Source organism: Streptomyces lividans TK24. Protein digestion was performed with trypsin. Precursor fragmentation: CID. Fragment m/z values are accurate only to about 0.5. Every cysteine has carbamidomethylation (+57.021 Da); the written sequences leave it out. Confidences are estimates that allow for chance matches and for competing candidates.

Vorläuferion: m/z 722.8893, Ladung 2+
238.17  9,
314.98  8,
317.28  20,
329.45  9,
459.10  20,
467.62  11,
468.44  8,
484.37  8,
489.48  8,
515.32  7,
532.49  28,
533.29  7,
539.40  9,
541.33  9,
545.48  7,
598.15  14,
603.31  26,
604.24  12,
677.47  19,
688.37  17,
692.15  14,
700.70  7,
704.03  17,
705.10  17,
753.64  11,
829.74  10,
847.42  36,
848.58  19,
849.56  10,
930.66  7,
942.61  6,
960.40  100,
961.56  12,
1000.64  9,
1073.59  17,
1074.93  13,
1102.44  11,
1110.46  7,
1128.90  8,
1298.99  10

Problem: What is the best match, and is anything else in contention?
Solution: GVSQILEDASQGLK - 99%

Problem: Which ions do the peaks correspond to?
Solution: 317.28 = y3, 532.49 = y5, 603.31 = y6, 847.42 = y8, 960.40 = y9, 1073.59 = y10, 598.15 = b6, 1000.64 = b10, 515.32 = y5-NH3, 942.61 = y9-H2O, 1110.46 = b11-H2O, 533.29 = y5 13C, 604.24 = y6 13C, 848.58 = y8 13C, 961.56 = y9 13C

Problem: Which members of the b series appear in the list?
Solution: b6 and b10.

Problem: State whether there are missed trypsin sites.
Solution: No missed sites.

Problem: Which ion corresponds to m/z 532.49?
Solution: The ion y5 accounts for m/z 532.49: the last 5 residues (SQGLK), charge 1+.